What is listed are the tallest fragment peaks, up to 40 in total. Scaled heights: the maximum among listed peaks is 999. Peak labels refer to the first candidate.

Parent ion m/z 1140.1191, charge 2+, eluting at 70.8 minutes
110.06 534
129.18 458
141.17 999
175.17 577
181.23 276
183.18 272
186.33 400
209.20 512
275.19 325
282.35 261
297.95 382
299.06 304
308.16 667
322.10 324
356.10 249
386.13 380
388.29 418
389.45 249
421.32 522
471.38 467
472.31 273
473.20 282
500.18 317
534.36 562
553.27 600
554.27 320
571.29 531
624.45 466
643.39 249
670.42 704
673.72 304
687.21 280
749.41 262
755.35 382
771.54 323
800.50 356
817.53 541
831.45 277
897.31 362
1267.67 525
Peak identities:
ion	m/z
y3 +AGK	275.19
y4 +I	388.29
y6 +HV	624.45
y7 +M	755.35
b4	500.18
b5 +A	571.29
b6 +V	670.42
b7 +F	817.53
y1-H2O	129.18
b2-NH3	282.35
b5-H2O	553.27
b7-NH3	800.50
immonium H	110.06
Likeliest peptide: K(cam)LNSAVFPSAQGGPLMHVIAGK 0.85
PTMs: carbamidomethylation on K1 | Precursor mass error: -0.9 ppm | Matched intensity: 36% | Precursor neutral mass: 2278.224 Da

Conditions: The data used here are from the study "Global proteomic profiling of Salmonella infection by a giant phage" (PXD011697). Enzymatic digestion was performed using trypsin. Source instrument: Orbitrap Fusion Lumos. The fragment scans are low resolution (about ±0.5 m/z).